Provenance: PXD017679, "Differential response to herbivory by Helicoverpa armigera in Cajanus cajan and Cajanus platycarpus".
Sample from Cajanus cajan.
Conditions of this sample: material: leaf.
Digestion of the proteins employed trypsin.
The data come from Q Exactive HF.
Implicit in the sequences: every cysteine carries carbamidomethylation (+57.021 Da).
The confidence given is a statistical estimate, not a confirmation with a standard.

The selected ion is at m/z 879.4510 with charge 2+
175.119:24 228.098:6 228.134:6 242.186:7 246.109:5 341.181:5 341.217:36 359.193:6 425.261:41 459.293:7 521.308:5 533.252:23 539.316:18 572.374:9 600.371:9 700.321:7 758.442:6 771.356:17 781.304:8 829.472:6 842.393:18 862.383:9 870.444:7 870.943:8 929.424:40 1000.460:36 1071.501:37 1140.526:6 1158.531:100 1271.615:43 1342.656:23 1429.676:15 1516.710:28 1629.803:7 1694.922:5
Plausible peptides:
  KLSSALSAASAACDHIR (confidence 99%)
PTMs: only the fixed ones
Mass error: -0.9 ppm
Bond coverage: 14 of 16
Protein match: Malate dehydrogenase (KK1_023424, A0A151T1Y5)
Location: 240-256
Measured neutral mass: 1756.887 Da
Assignments:
175.119 24 y1
228.098 6 int. SSA-H2O
228.134 6 ?
242.186 7 b2
246.109 5 int. SSA
341.181 5 ?
341.217 36 ?
359.193 6 int. LSSA
425.261 41 y3
459.293 7 ?
521.308 5 ?
533.252 23 ?
539.316 18 ?
572.374 9 a6
600.371 9 b6
700.321 7 y5
758.442 6 b8
771.356 17 y6
781.304 8 ?
829.472 6 b9
842.393 18 y7
862.383 9 ?
870.444 7 precursor-H2O 2+
870.943 8 precursor-NH3 2+
929.424 40 y8
1000.460 36 y9
1071.501 37 y10
1140.526 6 y11-H2O
1158.531 100 y11
1271.615 43 y12
1342.656 23 y13
1429.676 15 y14
1516.710 28 y15
1629.803 7 y16
1694.922 5 ?